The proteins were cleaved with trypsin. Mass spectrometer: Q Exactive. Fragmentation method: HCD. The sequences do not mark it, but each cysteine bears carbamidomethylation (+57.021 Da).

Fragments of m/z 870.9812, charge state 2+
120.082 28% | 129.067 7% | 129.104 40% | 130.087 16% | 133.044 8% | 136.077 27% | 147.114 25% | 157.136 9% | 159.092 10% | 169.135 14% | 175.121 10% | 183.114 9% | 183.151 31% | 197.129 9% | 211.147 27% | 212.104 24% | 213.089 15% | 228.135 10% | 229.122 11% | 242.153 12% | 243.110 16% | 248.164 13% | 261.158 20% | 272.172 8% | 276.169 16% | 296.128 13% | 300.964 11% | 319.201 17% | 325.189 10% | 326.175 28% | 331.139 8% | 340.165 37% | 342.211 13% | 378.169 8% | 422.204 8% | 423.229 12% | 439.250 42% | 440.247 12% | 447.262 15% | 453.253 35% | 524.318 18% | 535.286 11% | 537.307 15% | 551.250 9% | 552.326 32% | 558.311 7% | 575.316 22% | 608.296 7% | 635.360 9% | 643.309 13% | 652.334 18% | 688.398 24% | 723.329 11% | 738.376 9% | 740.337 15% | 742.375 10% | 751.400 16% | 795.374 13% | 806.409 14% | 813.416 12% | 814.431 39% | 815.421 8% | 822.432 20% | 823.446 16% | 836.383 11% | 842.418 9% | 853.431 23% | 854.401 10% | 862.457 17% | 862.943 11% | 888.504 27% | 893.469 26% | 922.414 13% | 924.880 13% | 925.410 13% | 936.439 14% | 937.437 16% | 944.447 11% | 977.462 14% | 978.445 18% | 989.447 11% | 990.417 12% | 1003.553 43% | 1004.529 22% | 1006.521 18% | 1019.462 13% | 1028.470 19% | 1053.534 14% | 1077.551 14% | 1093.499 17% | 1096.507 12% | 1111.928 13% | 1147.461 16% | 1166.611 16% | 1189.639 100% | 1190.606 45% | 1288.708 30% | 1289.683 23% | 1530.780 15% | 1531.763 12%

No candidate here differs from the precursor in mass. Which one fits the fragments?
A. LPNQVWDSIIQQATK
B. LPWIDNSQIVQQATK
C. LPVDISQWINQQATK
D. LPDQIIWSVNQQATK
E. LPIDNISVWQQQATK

Which one? A, LPNQVWDSIIQQATK. b and y ions matched in the spectrum: 18 for A, 9 for B, 9 for C, 10 for D and 10 for E.

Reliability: 0.99
Ion assignments: y1 147.114, y2 248.164, y3 319.201, y4 447.262, y5 575.316, y6 688.398, y8 888.504, y9 1003.553, y10 1189.639, y11 1288.708, y13 1530.780, y14(2+) 814.431, b2 211.147, b3 325.189, b4 453.253, b5 552.326, b7 853.431, b9 1053.534, b10 1166.611, y1-18 129.104, y1-17 130.087, b5-17 535.286, b7-17 836.383, a2 183.151, precursor-17(2+) 862.457, int(PNQ) 340.165, imm W 159.092